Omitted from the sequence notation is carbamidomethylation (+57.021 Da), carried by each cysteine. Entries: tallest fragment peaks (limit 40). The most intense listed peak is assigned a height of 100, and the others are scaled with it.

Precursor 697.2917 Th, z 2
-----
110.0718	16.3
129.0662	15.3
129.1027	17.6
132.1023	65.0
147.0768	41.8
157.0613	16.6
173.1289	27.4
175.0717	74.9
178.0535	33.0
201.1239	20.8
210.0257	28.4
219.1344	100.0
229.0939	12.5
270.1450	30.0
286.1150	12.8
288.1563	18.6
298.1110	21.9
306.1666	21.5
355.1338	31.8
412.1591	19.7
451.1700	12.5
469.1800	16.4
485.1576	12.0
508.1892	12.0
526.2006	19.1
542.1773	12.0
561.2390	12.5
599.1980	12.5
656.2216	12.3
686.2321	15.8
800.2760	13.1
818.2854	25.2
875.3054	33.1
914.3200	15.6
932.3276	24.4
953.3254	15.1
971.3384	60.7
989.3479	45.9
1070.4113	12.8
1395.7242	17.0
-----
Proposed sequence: SGGGGGGGGCGGGGGVSSL, probability 0.90
Molecular formula: C51H84N20O24S
Calculated mass: 1392.5688 Da
Intensity explained: 69%
Backbone bonds with an ion: 7 of 18
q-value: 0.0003
Protein's organism: Homo sapiens
Peptide ends: one end was not made by the enzyme
Order taken from the database: S1-G12
Peaks accounted for:
m/z 132.1023: y1
m/z 219.1344: y2
m/z 306.1666: y3
m/z 818.2854: b12
m/z 875.3054: b13
m/z 932.3276: b14
m/z 989.3479: b15
m/z 201.1239: y2-18
m/z 288.1563: y3-18
m/z 355.1338: b6-18
m/z 412.1591: b7-18
m/z 469.1800: b8-18
m/z 526.2006: b9-18
m/z 686.2321: b10-18
m/z 800.2760: b12-18
m/z 914.3200: b14-18
m/z 971.3384: b15-18
m/z 1070.4113: b16-18
m/z 147.0768: internal SS-28
m/z 157.0613: internal SS-18
m/z 175.0717: internal SS
m/z 229.0939: internal GGGG

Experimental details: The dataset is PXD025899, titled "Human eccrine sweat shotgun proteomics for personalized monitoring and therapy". The sample comes from Homo sapiens. The sample: material: eccrine sweat; clinical group: healthy. The peptides result from digestion with trypsin. The instrument was Q Exactive Plus. Fragments with a clear isotope pattern were recalculated as singly charged ions.